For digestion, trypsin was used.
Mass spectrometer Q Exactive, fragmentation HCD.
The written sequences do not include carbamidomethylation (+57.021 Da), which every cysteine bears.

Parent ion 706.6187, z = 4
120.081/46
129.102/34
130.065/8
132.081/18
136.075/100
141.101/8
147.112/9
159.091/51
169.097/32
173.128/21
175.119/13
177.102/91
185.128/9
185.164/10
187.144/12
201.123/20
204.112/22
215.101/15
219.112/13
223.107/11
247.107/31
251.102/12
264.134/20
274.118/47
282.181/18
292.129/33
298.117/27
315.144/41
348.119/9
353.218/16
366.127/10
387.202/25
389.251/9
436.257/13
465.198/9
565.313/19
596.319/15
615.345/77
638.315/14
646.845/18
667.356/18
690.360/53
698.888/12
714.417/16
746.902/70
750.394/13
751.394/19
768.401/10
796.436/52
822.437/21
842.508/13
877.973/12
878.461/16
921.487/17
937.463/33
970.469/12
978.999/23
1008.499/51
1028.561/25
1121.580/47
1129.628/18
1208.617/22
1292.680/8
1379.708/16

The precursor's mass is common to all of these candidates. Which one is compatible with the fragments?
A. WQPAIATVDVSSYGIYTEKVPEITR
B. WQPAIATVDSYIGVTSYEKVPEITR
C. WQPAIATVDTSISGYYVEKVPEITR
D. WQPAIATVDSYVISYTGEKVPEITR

Answer: D

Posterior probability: 99%
Identified fragments: immonium Y at 136.075 | y5 at 615.345 | y13^2+ at 746.902 | y12^2+ at 690.360 | y14^2+ at 796.436 | immonium W at 159.091 | b2 at 315.144 | internal-PA at 169.097 | b2-NH3 at 298.117 | y9 at 1028.561 | y17^2+ at 978.999 | internal-TV-CO at 173.128 | internal-TV at 201.123 | y10^2+ at 565.313 | y11^2+ at 646.845 | b6 at 667.356 | internal-PAI at 282.181 | y10 at 1129.628 | y16^2+ at 921.487 | y6 at 714.417 | internal-PAIA at 353.218 | y12 at 1379.708 | b5 at 596.319 | internal-VD at 215.101 | y7 at 842.508 | b7-H2O at 750.394 | y1 at 175.119 | y15^2+ at 877.973 | internal-SY at 251.102 | internal-SY-CO at 223.107 | internal-DSY at 366.127 | b7 at 768.401 | internal-AI at 185.128 | internal-DSY-H2O at 348.119 | internal-VDSY at 465.198 | y3 at 389.251 | y11 at 1292.680 | internal-PA-CO at 141.101